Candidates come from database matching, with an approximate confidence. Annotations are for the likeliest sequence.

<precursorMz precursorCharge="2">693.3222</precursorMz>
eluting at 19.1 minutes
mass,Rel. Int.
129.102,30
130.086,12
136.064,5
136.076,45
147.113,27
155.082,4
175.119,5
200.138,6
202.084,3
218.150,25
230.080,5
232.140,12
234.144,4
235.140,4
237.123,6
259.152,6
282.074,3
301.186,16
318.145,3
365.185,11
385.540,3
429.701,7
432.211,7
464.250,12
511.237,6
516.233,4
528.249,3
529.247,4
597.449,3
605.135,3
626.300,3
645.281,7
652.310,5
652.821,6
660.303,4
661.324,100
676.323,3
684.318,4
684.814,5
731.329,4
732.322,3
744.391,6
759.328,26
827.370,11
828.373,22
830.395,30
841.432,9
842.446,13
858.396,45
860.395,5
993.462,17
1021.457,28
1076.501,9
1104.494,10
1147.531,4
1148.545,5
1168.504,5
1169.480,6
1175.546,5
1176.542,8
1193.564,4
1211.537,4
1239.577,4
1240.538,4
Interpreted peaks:
y1	147.113
y2	218.150
y3	365.185
y4	528.249
b5	645.281
b6	759.328
b7	858.396
b7²⁺	429.701
b8	1021.457
b8²⁺	511.237
b9	1168.504
y1-H2O	129.102
y1-NH3	130.086
y2-H2O	200.138
y3-CH4SO	301.186
y4-CH4SO	464.250
y10-NH3	1239.577
b9-CH4SO	1104.494
a6	731.329
a7	830.395
a8	993.462
prec-CH4SO²⁺	661.324
prec-H2O²⁺	684.318
prec-NH3²⁺	684.814
imm(Y)	136.076
Sequences that fit:
  [Acetyl]-STREENVYM[Oxidation]AK (0.99)
Molecular formula: C57H92N16O22S
Theoretical neutral mass: 1384.6293 Da
Precursor error: +0.4 ppm
Share of listed intensity explained: 68%
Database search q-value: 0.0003
Precursor neutral mass: 1384.630 Da
Order taken from the database: S1-E5

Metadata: Taxonomy: Arabidopsis thaliana. Protein cleavage by trypsin. Fragmentation by HCD; spectra measured on Orbitrap Exploris 480.